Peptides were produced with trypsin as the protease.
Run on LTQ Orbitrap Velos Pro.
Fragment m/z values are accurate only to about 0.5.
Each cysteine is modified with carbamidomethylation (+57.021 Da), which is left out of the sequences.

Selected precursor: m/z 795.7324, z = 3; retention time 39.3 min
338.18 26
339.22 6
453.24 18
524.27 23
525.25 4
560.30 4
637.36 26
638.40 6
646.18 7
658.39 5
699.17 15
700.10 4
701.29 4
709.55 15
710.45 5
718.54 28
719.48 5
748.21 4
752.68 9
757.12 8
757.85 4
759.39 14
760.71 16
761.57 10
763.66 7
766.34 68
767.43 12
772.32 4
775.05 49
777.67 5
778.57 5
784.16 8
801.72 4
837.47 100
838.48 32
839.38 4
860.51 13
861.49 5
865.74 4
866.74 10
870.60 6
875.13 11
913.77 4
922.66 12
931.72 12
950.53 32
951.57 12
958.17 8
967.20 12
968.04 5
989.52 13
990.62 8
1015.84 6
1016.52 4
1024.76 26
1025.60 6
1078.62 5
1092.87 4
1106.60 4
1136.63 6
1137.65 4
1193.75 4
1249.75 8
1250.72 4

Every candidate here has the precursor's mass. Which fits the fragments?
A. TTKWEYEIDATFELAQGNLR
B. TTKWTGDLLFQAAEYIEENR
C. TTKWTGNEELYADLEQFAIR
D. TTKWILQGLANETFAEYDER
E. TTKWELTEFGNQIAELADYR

E
Matched fragment ions of the b and y series: 4 for A, 3 for B, 3 for C, 3 for D and 24 for E.

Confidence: firm
Peak annotations: {"y2": 338.18, "y3": 453.24, "y4": 524.27, "y4 13C": 525.25, "y5": 637.36, "y5 13C": 638.40, "y12(2+)": 699.17, "b12-18(2+)": 709.55, "b12(2+)": 718.54, "b6": 759.39, "y6": 766.34, "y6 13C": 767.43, "b13(2+)": 775.05, "y7": 837.47, "y7 13C": 838.48, "b7": 860.51, "y15(2+)": 870.60, "b15(2+)": 875.13, "b16-18(2+)": 922.66, "b16(2+)": 931.72, "y8": 950.53, "y8 13C": 951.57, "b17-18(2+)": 958.17, "b17(2+)": 967.20, "b8": 989.52, "b8 13C": 990.62, "b18(2+)": 1024.76, "y9": 1078.62, "b9": 1136.63, "b9 13C": 1137.65, "b10": 1193.75, "y11": 1249.75, "y11 13C": 1250.72}